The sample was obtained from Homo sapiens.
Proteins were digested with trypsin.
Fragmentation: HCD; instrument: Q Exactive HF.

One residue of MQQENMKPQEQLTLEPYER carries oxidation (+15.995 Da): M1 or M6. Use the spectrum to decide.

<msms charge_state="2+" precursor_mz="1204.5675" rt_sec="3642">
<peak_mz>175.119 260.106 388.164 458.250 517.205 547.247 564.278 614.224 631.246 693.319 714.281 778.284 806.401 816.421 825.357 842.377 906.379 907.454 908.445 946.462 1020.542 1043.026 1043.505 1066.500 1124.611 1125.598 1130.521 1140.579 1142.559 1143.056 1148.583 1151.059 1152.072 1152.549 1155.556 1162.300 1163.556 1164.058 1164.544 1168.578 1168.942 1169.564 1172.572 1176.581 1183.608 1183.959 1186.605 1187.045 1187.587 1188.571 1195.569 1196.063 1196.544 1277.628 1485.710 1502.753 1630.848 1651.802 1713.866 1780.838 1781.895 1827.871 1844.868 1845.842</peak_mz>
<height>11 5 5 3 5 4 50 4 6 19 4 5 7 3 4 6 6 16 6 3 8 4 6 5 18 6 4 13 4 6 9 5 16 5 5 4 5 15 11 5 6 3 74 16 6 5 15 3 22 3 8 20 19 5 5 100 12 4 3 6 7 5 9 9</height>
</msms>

The modification is on M6: MQQENM[Oxidation]KPQEQLTLEPYER. Fits M6, not M1: b2 at 260.106, b4 at 517.205 and b5 at 631.246.

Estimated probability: 99%
Annotation: y1 = 175.119; b2 = 260.106; b3 = 388.164; b4 = 517.205; y4-NH3 = 547.247; y4 = 564.278; b5-NH3 = 614.224; b5 = 631.246; y5 = 693.319; b6 = 778.284; y6 = 806.401; b7-CH4SO = 842.377; b7 = 906.379; y7 = 907.454; y15++ = 946.462; y8 = 1020.542; y17-NH3++ = 1066.500; y18-NH3++ = 1130.521; y9 = 1148.583; precursor-H2O++ = 1195.569; precursor-NH3++ = 1196.063; y10 = 1277.628; y12-NH3 = 1485.710; y12 = 1502.753; y13 = 1630.848; b14-CH4SO = 1651.802; b15 = 1844.868